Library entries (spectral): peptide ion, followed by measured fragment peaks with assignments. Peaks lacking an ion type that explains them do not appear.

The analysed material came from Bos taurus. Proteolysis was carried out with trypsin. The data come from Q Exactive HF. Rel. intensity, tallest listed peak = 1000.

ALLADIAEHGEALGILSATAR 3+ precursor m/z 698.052
    157.134,772 a2
    175.120,153 y1
    185.128,798 b2
    298.213,262 b3
    300.155,229 internal LAD
    418.240,247 y4
    505.272,1000 y5
    560.793,108 b11++
    618.355,890 y6
    648.359,307 y13++
    731.437,190 y7
    748.393,105 y15++
    788.464,981 y8
    804.936,225 y16++
    862.450,249 y17++
    897.968,456 y18++
    901.540,118 y9
    954.509,572 y19++
    972.581,148 y10
    1120.571,132 b11
    1158.649,394 y12
    1191.598,263 b12
    1295.687,222 y13
    1361.708,377 b14
    1474.774,115 b15
Estimated confidence: 0.99